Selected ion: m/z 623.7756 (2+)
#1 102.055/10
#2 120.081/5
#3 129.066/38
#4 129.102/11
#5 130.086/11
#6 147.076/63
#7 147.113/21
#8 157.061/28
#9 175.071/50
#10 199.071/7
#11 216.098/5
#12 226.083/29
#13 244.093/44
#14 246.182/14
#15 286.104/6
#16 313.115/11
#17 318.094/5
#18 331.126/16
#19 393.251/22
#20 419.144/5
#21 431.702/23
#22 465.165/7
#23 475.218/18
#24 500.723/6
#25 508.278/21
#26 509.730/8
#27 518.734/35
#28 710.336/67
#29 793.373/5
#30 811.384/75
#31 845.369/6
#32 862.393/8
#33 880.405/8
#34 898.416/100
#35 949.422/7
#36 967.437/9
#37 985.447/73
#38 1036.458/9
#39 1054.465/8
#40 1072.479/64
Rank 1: SSSSSTSDDFVK
How sure: 99%
Monoisotopic mass: 1245.5361 Da
Backbone bonds with an ion: 9 of 11
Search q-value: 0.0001
From protein: Inactive ATP-dependent zinc metalloprotease FTSHI 1 (KIW84_070709, A0A9D4VH19)
Species: Pisum sativum
Precursor neutral mass: 1245.537 Da
Residues the ladder does not order: S7-D8
Marked peaks: imm F at 120.081 | y1-H2O at 129.102 | y1-NH3 at 130.086 | a2 at 147.076 | y1 at 147.113 | b2-H2O at 157.061 | b2 at 175.071 | b3-H2O at 244.093 | y2 at 246.182 | int SDD at 318.094 | b4-H2O at 331.126 | y3 at 393.251 | int TSDD at 419.144 | int SDDF at 465.165 | y4 at 508.278 | y6 at 710.336 | y7-H2O at 793.373 | y7 at 811.384 | y8-H2O at 880.405 | y8 at 898.416 | y9-H2O at 967.437 | y9 at 985.447 | y10-H2O at 1054.465 | y10 at 1072.479

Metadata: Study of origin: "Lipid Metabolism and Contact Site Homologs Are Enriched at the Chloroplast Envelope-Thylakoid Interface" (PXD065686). Species sampled: Lathyrus oleraceus. Sample conditions: material: chloroplast membrane fraction; extract: sucrose gradient membrane fraction, in-gel tryptic digest. Peptides were generated by digestion with trypsin. MS/MS acquired on Orbitrap Eclipse.